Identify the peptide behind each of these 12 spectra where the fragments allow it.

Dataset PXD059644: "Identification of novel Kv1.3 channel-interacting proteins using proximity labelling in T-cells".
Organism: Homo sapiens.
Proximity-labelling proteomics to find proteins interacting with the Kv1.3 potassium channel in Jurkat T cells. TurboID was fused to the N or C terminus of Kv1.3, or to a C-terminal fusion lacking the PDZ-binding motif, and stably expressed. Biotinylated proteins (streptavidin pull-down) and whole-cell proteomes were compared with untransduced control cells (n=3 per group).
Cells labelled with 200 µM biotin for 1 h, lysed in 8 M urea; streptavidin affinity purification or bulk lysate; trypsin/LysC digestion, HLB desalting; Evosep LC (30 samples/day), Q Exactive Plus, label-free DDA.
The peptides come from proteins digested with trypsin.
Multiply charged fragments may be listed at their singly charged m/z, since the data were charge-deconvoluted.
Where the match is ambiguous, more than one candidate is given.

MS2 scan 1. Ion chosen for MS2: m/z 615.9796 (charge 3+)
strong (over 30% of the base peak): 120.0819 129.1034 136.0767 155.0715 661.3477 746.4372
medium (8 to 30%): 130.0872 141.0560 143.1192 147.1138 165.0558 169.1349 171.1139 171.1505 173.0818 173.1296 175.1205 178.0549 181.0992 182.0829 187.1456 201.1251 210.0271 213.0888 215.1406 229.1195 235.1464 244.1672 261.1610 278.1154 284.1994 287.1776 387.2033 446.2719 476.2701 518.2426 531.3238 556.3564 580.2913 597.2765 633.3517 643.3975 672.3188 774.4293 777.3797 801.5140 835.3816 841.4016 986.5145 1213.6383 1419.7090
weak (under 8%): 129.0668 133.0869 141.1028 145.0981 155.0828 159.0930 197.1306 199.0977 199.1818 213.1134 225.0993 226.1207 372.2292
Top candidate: RFTAQGLPDLNHSQVY
ID confidence: 0.80
Assignments:
- 120.08: imm. F
- 136.08: imm. Y
- 182.08: y1
- 476.27: b4
- 633.35: a6
- 661.35: b6
- 746.44: a7
- 774.43: b7
- 986.51: b9
- 1213.64: b11
- 1419.71: b13-18

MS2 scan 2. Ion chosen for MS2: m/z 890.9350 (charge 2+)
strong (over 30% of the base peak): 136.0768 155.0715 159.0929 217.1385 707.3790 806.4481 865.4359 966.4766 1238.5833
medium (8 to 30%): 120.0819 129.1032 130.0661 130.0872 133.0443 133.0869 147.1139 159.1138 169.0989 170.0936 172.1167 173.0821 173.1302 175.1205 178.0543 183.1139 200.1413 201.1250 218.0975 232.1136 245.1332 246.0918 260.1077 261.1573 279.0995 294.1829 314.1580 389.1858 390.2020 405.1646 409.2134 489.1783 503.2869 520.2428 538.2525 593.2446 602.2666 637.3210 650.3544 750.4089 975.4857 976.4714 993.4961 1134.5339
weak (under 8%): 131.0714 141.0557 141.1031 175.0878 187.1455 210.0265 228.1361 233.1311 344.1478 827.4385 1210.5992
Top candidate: GQITGNMIC[Carbamidomethyl]VGFLEGGK
ID confidence: 0.90
Error: -5.2 ppm
Intensity explained: 29%
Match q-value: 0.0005
Specificity: one end was not made by the enzyme
Assignments:
- 120.08: imm. F
- 129.10: y1-18
- 130.09: y1-17
- 133.04: imm. C(cam)
- 147.11: y1
- 261.16: y3
- 390.20: y4
- 405.16: int. MIC[Carbamidomethyl]
- 503.29: y5
- 650.35: y6
- 707.38: y7
- 806.45: y8
- 966.48: y9
- 1210.60: y11

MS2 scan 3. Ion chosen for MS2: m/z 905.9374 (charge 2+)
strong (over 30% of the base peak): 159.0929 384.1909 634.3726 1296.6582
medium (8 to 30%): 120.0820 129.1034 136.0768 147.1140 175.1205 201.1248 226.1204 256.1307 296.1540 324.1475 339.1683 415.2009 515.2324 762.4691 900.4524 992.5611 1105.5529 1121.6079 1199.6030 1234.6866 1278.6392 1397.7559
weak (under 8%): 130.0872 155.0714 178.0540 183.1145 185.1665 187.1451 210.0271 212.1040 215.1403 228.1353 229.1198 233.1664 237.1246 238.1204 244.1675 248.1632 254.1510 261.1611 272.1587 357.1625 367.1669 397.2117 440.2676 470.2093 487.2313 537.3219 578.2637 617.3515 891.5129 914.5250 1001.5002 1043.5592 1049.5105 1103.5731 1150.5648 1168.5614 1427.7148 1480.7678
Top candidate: [Carbamidomethyl]-TPQMPPTTPSSSFFTK
ID confidence: 0.70
Assignments:
- 120.08: imm. F
- 129.10: y1-18
- 130.09: y1-17
- 147.11: y1
- 228.14: a2
- 238.12: b2-18
- 248.16: y2
- 256.13: b2
- 357.16: int. PQM
- 367.17: b3-17
- 384.19: b3
- 397.21: int. PPTT
- 515.23: b4
- 900.45: y8
- 1001.50: y9
- 1199.60: y11
- 1278.64: y12-18
- 1296.66: y12

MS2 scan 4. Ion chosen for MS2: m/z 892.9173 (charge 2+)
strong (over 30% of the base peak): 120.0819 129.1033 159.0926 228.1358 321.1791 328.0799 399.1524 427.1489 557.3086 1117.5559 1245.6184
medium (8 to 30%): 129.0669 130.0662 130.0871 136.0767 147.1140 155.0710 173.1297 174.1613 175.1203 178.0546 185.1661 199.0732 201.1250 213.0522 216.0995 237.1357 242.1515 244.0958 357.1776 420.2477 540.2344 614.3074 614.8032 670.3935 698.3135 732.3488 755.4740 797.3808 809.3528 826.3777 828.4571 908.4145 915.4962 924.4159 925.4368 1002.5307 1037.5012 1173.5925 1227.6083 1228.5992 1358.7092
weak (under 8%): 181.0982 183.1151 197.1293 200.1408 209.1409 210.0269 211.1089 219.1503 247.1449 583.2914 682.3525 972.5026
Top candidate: DN[Ammonia-loss]DVIQDSSSALHVSSK
ID confidence: 0.75
Assignments:
- 129.10: y1-18
- 130.09: y1-17
- 147.11: y1
- 209.14: int. HV-28
- 213.05: b2
- 216.10: int. QD-28
- 237.14: int. HV
- 242.15: int. IQ
- 244.10: int. QD
- 321.18: y3
- 328.08: b3
- 357.18: int. IQD
- 399.15: a4
- 420.25: y4
- 427.15: b4
- 540.23: b5
- 557.31: y5
- 614.31: y12-18^2+
- 614.80: y12-17^2+
- 670.39: y6
- 828.46: y8
- 915.50: y9
- 1002.53: y10
- 1117.56: y11
- 1227.61: y12-18
- 1228.60: y12-17
- 1245.62: y12
- 1358.71: y13

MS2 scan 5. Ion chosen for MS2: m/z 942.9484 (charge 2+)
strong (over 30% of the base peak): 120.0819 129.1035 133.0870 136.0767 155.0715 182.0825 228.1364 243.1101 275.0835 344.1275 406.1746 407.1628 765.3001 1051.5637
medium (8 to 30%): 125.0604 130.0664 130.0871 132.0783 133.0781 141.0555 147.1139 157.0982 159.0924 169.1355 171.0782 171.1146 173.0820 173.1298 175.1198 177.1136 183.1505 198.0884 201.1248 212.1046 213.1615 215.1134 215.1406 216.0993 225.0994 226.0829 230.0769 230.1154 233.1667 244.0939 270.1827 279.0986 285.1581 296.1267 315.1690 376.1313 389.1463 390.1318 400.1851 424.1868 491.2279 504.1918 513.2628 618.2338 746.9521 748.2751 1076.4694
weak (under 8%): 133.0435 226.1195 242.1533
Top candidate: NC[Carbamidomethyl]TQNFLSQVLGVQNY
ID confidence: 0.99
Error: -0.7 ppm
Intensity explained: 40%
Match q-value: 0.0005
Specificity: one end was not made by the enzyme
Assignments:
- 120.08: imm. F
- 133.04: imm. C(cam)
- 136.08: imm. Y
- 182.08: y1
- 270.18: int. VLG
- 275.08: b2
- 279.10: y2-17
- 285.16: int. GVQ
- 296.13: y2
- 315.17: int. SQV
- 376.13: b3
- 406.17: y3-18
- 407.16: y3-17
- 424.19: y3
- 491.23: int. TQNF
- 504.19: b4
- 618.23: b5
- 748.28: b6-17
- 765.30: b6

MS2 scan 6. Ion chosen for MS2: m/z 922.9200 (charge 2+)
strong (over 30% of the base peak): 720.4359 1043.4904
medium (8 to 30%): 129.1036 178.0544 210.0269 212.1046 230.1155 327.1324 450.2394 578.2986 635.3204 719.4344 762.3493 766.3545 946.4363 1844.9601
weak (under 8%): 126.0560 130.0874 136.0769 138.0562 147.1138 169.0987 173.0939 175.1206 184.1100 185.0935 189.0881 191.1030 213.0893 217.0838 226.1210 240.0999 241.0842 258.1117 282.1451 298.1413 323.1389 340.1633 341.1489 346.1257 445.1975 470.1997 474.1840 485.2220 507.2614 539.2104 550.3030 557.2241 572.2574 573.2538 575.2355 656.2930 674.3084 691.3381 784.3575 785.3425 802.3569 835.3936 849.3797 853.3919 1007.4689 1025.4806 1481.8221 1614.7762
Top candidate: VSEEQTQPPSPAGAGMSTA
ID confidence: 0.90
Error: -0.2 ppm
Intensity explained: 44%
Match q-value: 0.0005
Specificity: one end was not made by the enzyme
Assignments:
- 169.10: b2-18
- 173.09: y2-18
- 191.10: y2
- 226.12: int. PAG
- 282.15: int. PPS
- 298.14: b3-18
- 346.13: int. SEE
- 445.20: b4
- 450.24: int. PPSPA
- 474.18: int. SEEQ
- 485.22: int. PAGAGM
- 507.26: int. PPSPAG
- 573.25: b5
- 656.29: b6-18
- 674.31: b6
- 762.35: y9
- 784.36: b7-18
- 785.34: b7-17
- 802.36: b7
- 849.38: y10
- 946.44: y11
- 1025.48: y12-18
- 1043.49: y12

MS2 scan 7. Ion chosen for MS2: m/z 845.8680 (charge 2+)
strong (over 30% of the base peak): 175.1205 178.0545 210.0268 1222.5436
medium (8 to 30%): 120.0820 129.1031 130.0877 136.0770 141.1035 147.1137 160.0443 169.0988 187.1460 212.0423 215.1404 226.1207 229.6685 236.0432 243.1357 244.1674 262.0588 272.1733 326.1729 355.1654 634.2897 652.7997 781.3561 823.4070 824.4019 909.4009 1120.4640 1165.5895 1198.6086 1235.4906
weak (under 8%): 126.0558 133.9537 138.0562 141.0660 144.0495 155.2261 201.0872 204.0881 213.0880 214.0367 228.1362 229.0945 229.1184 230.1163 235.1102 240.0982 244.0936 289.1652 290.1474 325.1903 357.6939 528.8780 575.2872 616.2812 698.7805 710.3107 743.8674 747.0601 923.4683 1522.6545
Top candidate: PAEGNPTDQAGFSEDR
ID confidence: 0.98
Error: -1.0 ppm
Intensity explained: 23%
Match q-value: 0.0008
Assignments:
- 120.08: imm. F
- 141.10: a2
- 169.10: b2
- 175.12: y1
- 290.15: y2
- 355.17: b4
- 710.31: y6
- 781.36: y7
- 909.40: y8
- 1222.54: y11
- 1522.65: y14

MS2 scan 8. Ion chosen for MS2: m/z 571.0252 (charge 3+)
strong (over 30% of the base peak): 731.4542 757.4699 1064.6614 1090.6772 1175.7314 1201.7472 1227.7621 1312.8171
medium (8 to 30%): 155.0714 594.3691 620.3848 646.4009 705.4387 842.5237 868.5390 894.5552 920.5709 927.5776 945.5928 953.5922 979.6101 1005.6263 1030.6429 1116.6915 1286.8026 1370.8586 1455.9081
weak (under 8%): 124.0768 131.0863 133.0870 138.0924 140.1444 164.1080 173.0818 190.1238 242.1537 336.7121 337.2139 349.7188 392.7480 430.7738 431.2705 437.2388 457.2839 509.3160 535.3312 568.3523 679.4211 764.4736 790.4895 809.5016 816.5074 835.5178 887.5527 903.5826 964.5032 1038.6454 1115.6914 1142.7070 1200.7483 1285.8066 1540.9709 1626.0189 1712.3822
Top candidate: not identified

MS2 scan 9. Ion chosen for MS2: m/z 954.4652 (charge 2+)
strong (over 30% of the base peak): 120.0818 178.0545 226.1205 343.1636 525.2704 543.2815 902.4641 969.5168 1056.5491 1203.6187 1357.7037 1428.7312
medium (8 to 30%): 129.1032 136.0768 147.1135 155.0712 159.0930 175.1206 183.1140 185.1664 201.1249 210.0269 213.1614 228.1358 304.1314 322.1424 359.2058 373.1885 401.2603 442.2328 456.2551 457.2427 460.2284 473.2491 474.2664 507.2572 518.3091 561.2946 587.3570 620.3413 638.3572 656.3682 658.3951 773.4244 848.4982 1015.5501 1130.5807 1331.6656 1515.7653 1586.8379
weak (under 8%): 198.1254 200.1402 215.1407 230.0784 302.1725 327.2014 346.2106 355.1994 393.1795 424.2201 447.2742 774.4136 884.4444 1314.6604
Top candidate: SSFASPQFSPGTQLNPSR
ID confidence: 0.99
Error: -0.8 ppm
Intensity explained: 42%
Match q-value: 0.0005
Specificity: one end was not made by the enzyme
Assignments:
- 120.08: imm. F
- 175.12: y1
- 304.13: b3-18
- 322.14: b3
- 343.16: int. SPGT
- 359.21: y3
- 373.19: int. PQF
- 393.18: b4
- 457.24: int. TQLN
- 473.25: y4
- 969.52: y9
- 1056.55: y10
- 1203.62: y11
- 1314.66: y12-17
- 1428.73: y13
- 1515.77: y14

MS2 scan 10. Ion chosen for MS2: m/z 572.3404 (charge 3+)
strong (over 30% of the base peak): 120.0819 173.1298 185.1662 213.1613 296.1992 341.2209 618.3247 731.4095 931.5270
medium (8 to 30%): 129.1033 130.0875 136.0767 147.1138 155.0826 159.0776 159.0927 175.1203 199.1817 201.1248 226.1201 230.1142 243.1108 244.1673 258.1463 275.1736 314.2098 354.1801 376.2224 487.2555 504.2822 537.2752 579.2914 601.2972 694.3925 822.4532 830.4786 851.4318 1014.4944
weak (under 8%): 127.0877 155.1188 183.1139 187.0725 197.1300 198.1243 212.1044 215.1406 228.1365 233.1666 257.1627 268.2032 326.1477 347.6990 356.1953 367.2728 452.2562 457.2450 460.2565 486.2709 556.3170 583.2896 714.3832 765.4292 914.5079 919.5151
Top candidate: LQTARLLPGAPQQPPK
ID confidence: 0.80
Other contenders: LTQARLLPGAPQQPPK (prob. 0.05)
The order of two neighbouring residues is in doubt.
Assignments for the first candidate:
- 129.10: y1-18
- 130.09: y1-17
- 147.11: y1
- 244.17: y2
- 341.22: y3
- 347.70: y6^2+
- 452.26: y4-17
- 460.26: y9^2+
- 694.39: y6
- 765.43: y7
- 822.45: y8

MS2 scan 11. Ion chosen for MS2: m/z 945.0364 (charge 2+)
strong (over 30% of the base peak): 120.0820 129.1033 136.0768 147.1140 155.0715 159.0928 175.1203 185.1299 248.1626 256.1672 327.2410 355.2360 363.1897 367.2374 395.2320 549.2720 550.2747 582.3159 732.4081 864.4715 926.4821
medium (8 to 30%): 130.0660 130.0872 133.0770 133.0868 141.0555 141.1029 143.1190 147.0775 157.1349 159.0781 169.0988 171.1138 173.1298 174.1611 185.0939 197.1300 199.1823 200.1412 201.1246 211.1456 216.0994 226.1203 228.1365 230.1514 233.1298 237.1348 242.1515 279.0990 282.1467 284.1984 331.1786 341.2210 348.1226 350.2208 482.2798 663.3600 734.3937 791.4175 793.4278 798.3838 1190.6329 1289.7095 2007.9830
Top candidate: LAAVVNNLNTGQVLHVVQ
ID confidence: 0.45
Assignments:
- 147.08: y1
- 157.13: a2
- 185.13: b2
- 228.14: y2-18
- 256.17: b3
- 327.24: a4
- 355.24: b4
- 482.28: y4

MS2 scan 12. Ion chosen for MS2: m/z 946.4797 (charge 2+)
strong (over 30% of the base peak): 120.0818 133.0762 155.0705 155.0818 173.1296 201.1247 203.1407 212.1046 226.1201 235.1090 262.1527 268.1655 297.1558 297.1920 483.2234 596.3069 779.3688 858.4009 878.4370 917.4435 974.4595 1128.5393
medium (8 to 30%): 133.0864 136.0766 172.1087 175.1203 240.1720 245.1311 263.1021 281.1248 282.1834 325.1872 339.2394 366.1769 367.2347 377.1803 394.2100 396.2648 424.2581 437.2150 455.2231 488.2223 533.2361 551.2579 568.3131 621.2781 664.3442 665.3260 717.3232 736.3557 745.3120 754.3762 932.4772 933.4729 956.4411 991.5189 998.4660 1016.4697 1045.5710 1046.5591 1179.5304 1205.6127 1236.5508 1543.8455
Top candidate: DFPGAAGEISAYGPGLVSIA
ID confidence: 0.90
Error: +4.5 ppm
Intensity explained: 15%
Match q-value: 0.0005
Specificity: one end was not made by the enzyme
Assignments:
- 120.08: imm. F
- 136.08: imm. Y
- 203.14: y2
- 235.11: a2
- 263.10: b2
- 717.32: a8
- 745.31: b8
- 858.40: b9
- 998.47: b11-18
- 1016.47: b11
- 1179.53: b12
- 1236.55: b13